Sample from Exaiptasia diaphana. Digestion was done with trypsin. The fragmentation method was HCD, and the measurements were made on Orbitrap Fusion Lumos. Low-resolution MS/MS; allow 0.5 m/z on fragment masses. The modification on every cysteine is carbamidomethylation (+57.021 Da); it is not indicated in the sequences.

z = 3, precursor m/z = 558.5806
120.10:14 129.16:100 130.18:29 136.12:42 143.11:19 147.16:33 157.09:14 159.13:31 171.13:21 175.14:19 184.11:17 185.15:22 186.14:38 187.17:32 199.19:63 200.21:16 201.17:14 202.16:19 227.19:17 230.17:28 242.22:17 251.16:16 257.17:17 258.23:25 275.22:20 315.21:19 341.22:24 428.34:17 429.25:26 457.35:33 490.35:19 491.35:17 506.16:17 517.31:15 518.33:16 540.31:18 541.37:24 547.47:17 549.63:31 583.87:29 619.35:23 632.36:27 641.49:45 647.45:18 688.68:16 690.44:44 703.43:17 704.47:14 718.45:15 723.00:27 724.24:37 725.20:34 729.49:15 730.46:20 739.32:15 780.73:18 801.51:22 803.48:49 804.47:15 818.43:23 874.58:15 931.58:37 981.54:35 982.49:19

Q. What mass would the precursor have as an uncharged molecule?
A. A neutral mass of 1672.720 Da follows from (m/z − 1.00728) × 3.

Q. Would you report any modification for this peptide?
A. Modifications to report: none.

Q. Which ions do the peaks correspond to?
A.
mz,ion
129.16,y1-H2O+
641.49,y11++
136.12,imm Y
981.54,y8+
147.16,y1+
583.87,y10++
230.17,b2+
632.36,y5+
723.00,y12++
258.23,y2-NH3+
818.43,y7+
275.22,y2+
982.49,y8+ 13C
202.16,a2+
780.73,y13++
257.17,y2-H2O+
703.43,y6+
517.31,y4+

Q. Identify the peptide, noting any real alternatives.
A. NDYDGKYDADEIQK 99%

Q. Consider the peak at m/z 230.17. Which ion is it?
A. Identity of m/z 230.17: b2+ - the first 2 residues (ND), charge 1+.